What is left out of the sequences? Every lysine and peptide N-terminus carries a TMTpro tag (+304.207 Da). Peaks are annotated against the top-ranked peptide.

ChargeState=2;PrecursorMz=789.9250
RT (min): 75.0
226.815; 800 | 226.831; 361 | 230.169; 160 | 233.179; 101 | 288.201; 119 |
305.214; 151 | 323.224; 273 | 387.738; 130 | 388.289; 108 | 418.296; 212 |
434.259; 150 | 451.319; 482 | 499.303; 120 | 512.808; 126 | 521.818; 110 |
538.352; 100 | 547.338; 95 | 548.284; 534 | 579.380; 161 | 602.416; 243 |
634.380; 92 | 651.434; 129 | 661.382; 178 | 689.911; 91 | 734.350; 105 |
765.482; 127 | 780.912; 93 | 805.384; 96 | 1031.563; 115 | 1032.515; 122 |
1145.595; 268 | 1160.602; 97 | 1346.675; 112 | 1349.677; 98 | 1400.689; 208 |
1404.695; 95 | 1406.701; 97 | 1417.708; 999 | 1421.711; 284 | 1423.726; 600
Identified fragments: 288.201: y2; 548.284: y4; 734.350: y6; 805.384: y7; 1032.515: y9; 1145.595: y10; 434.259: b1; 547.338: b2; 661.382: b3; 1031.563: b7; 1160.602: b8; 780.912: parent-H2O(2+); 305.214: intact tag
Hits: {"ELNLAADEMLR": "confident, 99%"}
Mods: only the fixed ones; Error: -3.4 ppm; Explained intensity: 25%; Bond coverage: 8 of 10; Measured neutral mass: 1577.835 Da; Order taken from the database: A6-D7, L10-R11

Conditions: Protein cleavage by trypsin. Tandem mass spectra were obtained on Orbitrap Fusion Lumos.